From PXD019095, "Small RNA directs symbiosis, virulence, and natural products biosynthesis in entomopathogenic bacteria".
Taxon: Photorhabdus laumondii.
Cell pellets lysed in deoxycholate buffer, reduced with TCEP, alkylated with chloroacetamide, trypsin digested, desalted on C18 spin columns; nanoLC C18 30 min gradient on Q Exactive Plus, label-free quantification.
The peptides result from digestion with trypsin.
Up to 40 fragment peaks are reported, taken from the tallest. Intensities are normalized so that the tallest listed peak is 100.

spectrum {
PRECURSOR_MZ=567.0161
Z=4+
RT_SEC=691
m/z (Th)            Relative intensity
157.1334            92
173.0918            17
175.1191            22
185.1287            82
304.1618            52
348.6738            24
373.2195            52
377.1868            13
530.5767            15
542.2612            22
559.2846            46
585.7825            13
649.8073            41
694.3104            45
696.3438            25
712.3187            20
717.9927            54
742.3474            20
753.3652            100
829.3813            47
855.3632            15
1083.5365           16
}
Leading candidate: IAATC(cam)HQGQAGSSGSVGHADTPR, 0.99
Formula: C90H145N33O34S; Calculated mass: 2264.0352 Da; Mass error: +0.0 ppm; Matched intensity: 80%; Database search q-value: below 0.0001; Protein: Lysis protein (GPY51_05715, A0A6L9JGF1); Protein's organism: Photorhabdus laumondii
Peak labels: 157.13 is a2; 173.09 is int AT; 175.12 is y1; 185.13 is b2; 348.67 is y6++; 373.22 is y3; 377.19 is y7++; 542.26 is y11++; 559.28 is y5; 585.78 is y12++; 649.81 is y14++; 694.31 is y21+++; 696.34 is y6; 717.99 is y22+++; 742.35 is y16++; 753.37 is y7